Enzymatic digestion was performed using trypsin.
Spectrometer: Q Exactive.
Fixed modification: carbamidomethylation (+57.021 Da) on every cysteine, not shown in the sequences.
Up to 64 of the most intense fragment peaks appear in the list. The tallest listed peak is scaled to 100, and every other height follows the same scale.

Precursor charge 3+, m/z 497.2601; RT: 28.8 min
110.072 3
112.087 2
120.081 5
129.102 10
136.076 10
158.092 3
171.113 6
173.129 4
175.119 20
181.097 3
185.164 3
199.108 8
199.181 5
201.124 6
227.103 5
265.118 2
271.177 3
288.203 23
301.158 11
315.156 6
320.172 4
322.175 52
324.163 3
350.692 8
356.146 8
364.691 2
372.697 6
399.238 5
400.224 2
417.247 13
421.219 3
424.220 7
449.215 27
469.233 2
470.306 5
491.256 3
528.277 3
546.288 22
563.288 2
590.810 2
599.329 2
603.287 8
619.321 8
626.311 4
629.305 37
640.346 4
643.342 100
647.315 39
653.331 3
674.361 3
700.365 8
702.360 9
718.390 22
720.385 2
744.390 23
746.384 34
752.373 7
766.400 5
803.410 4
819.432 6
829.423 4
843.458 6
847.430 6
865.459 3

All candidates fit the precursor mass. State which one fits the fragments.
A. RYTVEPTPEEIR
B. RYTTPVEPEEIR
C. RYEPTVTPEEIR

RYEPTVTPEEIR, option C. Ion types: b and y; matched: 13 for A, 12 for B and 16 for C.

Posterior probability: 0.99
Ion assignments:
| m/z | ion |
|---|---|
| 175.12 | y1+ |
| 288.20 | y2+ |
| 417.25 | y3+ |
| 546.29 | y4+ |
| 643.34 | y5+ |
| 322.18 | y5++ |
| 744.39 | y6+ |
| 372.70 | y6++ |
| 843.46 | y7+ |
| 320.17 | b2+ |
| 449.22 | b3+ |
| 647.32 | b5+ |
| 324.16 | b5++ |
| 746.38 | b6+ |
| 847.43 | b7+ |
| 424.22 | b7++ |
| 158.09 | y1-NH3+ |
| 271.18 | y2-NH3+ |
| 399.24 | y3-H2O+ |
| 528.28 | y4-H2O+ |
| 626.31 | y5-NH3+ |
| 629.31 | b5-H2O+ |
| 315.16 | b5-H2O++ |
| 364.69 | b6-H2O++ |
| 829.42 | b7-H2O+ |
| 421.22 | a3+ |
| 619.32 | a5+ |
| 718.39 | a6+ |
| 819.43 | a7+ |
| 491.26 | precursor-H2O+++ |
| 171.11 | int. PT-CO |
| 173.13 | int. TV-CO |
| 181.10 | int. PT-H2O |
| 199.11 | int. PT |
| 201.12 | int. TV |
| 227.10 | int. EP |
| 356.15 | int. PEE |
| 469.23 | int. PEEI |
| 112.09 | immonium R-NH3 |
| 136.08 | immonium Y |